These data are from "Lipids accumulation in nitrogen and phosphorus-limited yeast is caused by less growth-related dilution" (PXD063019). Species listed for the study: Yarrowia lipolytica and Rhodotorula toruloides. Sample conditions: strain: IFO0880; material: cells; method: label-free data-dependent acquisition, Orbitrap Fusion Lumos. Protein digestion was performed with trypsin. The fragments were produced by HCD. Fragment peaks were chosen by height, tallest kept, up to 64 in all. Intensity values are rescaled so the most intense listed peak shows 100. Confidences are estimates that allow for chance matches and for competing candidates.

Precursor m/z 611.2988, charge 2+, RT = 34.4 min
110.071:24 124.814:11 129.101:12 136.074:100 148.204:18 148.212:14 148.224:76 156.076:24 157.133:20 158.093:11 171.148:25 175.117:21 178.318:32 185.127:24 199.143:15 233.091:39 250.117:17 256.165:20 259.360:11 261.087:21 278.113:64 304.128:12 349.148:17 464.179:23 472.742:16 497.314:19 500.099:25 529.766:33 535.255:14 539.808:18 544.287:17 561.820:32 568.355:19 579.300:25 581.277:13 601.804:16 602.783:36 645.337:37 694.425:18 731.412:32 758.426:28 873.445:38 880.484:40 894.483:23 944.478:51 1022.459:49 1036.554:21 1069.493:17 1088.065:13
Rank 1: YNADLTHM[Oxidation]LK
How sure: confident
Modifications: oxidation on M8
Calculated mass: 1220.5860 Da
Precursor error: -2.4 ppm
Explained intensity: 47%
Backbone bonds with an ion: 6 of 9
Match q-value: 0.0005
Neutral mass: 1220.583 Da
What each peak is:
110.071	Imm-H
129.101	y1-18
136.074	Imm-Y
250.117	a2
261.087	b2-17
278.113	b2
349.148	b3
464.179	b4
472.742	y8^2
529.766	y9^2
544.287	y4
579.300	precursor-64^2
602.783	precursor-17^2
645.337	y5
694.425	y6-64
758.426	y6
873.445	y7
880.484	y8-64
944.478	y8